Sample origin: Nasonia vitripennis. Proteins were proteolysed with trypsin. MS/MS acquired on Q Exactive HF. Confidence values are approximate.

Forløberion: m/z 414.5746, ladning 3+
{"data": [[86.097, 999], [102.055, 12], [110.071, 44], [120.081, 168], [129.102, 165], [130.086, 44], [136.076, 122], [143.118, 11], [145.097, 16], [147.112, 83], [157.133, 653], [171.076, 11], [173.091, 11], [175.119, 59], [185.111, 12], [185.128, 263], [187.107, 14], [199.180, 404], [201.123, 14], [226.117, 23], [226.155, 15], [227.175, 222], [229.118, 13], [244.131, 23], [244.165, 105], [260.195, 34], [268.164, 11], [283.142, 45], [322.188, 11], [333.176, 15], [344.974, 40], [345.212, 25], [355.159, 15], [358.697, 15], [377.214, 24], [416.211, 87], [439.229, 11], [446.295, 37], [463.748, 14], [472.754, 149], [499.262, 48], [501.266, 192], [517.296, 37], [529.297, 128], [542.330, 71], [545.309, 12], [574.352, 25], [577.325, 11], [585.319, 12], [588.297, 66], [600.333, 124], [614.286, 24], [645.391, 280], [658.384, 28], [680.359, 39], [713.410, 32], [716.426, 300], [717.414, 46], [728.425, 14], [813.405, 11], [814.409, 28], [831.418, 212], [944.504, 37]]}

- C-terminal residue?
  Residue: lysine (K).

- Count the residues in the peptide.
  11 amino acid residues.

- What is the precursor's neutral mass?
  1240.702 Da; that is (m/z − 1.00728) times 3.

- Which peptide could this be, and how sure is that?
  1) ALLIDKDQTPK 99%

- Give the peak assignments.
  [(147.112, "y(1)"), (244.165, "y(2)"), (345.212, "y(3)"), (588.297, "y(5)"), (358.697, "y(6) 2+"), (831.418, "y(7)"), (416.211, "y(7) 2+"), (944.504, "y(8)"), (472.754, "y(8) 2+"), (529.297, "y(9) 2+"), (185.128, "b(2)"), (129.102, "y(1)-H2O"), (130.086, "y(1)-NH3"), (226.155, "y(2)-H2O"), (813.405, "y(7)-H2O"), (463.748, "y(8)-H2O 2+"), (577.325, "y(10)-NH3 2+"), (157.133, "a(2)"), (199.180, "internal LL-CO"), (201.123, "internal ID-CO"), (227.175, "internal LL"), (229.118, "internal ID"), (86.097, "imm(L/I)")]

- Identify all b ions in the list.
  b2.

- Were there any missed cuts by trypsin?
  The count is 1, after K6.

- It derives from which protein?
  3-hydroxyisobutyryl-CoA hydrolase, mitochondrial (A0A7M7QK53), residues 344 to 354.

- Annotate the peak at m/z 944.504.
  m/z 944.504 is due to y(8), that is, the last 8 residues (IDKDQTPK), charge 1+.